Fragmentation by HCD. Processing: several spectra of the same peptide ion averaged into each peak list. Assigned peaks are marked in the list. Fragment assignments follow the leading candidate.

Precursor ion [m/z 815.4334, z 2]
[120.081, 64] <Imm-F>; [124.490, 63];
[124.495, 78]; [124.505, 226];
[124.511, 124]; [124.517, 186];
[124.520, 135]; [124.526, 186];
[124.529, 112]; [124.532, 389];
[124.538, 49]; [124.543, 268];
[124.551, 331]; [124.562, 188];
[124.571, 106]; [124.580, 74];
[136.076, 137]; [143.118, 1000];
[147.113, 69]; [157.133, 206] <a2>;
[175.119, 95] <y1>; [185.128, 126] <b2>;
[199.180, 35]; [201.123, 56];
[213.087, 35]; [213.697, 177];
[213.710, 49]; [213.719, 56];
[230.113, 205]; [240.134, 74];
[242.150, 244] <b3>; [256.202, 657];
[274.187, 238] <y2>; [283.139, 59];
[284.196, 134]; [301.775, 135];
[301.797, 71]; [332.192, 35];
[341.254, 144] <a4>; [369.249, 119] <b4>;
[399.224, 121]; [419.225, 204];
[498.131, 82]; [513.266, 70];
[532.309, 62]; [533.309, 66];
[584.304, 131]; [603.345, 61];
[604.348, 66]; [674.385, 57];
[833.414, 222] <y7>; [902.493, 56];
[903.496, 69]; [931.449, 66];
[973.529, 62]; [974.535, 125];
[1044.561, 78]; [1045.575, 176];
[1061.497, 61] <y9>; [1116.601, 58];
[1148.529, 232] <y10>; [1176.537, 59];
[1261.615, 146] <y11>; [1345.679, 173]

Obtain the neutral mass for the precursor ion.
M = (m/z − 1.00728) × 2 = 1628.852 Da.

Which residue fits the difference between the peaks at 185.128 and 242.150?
Measured gap 57.022 versus residue mass 57.021: a match to glycine (G).

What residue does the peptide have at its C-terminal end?
Arginine, i.e. R.

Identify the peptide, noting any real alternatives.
{"AIGI[Methyl]ISNNPEFADVR": 0.99}

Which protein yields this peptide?
Lactaldehyde reductase (fucO, P0A9S1), residues 105 to 119.

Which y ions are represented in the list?
y1, y2, y7, y9, y10 and y11.

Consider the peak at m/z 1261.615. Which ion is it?
m/z 1261.615 = y11; the last 11 residues (ISNNPEFADVR), charge 1+.